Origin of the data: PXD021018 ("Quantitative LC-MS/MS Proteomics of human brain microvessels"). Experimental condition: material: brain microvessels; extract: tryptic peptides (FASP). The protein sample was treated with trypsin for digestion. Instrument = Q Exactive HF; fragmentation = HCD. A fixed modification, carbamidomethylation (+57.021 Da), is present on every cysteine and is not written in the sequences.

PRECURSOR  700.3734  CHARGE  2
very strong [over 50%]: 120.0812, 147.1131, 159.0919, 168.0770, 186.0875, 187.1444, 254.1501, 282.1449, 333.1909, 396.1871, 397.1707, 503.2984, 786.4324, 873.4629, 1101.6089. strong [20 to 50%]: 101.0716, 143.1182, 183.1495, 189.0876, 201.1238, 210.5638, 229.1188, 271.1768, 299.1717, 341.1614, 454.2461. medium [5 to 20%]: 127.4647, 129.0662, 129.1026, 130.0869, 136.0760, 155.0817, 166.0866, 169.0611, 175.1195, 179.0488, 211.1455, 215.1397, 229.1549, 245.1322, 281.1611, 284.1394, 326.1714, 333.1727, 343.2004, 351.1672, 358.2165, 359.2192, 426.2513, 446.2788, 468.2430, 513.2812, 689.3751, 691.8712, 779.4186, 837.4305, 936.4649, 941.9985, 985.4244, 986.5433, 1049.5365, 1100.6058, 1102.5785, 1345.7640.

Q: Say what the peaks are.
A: 101.0716 a1, 129.1026 y1-H2O, 130.0869 y1-NH3, 147.1131 y1, 159.0919 W immonium, 168.0770 b2-H2O, 169.0611 b2-NH3, 186.0875 b2, 201.1238 int(LS), 229.1188 int(ID), 271.1768 a3, 281.1611 b3-H2O, 282.1449 b3-NH3, 284.1394 int(PW), 299.1717 b3, 333.1909 y2, 341.1614 int(PWG), 396.1871 b4-H2O, 397.1707 b4-NH3, 446.2788 y3, 454.2461 int(PWGL), 503.2984 y4, 689.3751 y5, 786.4324 y6, 873.4629 y7, 936.4649 b9-H2O, 986.5433 y8, 1049.5365 b10-H2O

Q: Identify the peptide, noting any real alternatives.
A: QGIDLSPWGLWK
Assignment confidence: 99%

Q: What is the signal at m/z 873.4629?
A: The peak at m/z 873.4629 is the ion y7, which here means the last 7 residues (SPWGLWK), charge 1+.

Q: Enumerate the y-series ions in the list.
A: y1, y2, y3, y4, y5, y6, y7 and y8.

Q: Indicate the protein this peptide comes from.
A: Broad substrate specificity ATP-binding cassette transporter ABCG2 (ABCG2, Q9UNQ0), residues 617 to 628.